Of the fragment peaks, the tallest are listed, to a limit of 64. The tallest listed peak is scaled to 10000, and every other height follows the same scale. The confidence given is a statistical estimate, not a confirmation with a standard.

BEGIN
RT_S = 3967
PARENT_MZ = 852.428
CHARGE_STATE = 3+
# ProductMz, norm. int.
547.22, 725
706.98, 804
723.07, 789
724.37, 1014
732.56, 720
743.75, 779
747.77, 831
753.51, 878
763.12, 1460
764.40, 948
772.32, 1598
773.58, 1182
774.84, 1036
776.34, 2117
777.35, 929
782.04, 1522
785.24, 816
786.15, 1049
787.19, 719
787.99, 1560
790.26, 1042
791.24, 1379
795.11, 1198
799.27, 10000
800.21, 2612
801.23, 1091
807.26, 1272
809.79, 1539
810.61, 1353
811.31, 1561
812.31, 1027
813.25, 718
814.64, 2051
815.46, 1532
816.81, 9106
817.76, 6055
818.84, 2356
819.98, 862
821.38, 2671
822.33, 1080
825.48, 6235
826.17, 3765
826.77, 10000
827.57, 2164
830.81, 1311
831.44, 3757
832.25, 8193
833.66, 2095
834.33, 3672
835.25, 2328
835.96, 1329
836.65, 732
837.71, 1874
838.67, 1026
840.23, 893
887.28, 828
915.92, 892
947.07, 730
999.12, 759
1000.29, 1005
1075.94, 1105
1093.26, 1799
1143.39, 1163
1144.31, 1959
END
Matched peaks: no assignments
Peptide candidates: no confident match

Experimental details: The protease used was trypsin. The fragments were produced by CID. Fragments were measured at unit resolution, so match them within 0.5 m/z.